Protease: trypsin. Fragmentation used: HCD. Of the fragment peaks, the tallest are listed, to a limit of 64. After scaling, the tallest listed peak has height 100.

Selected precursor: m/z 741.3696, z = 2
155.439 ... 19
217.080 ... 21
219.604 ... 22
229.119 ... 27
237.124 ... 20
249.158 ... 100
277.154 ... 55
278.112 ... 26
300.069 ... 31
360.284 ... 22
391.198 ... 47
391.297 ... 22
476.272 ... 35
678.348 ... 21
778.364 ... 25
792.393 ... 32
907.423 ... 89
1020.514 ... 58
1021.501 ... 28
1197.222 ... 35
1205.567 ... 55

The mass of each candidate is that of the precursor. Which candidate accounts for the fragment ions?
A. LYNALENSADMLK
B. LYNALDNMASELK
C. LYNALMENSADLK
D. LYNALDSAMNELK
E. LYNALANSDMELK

B; LYNALDNMASELK. Count the b and y ions that match: 6 for A, 8 for B, 5 for C, 6 for D and 5 for E.

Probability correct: 99%
Annotated peaks: [(476.272, "y4"), (678.348, "y6"), (792.393, "y7"), (907.423, "y8"), (1020.514, "y9"), (1205.567, "y11"), (277.154, "b2"), (391.198, "b3"), (249.158, "a2"), (217.080, "internal SE"), (229.119, "internal LD"), (278.112, "internal YN")]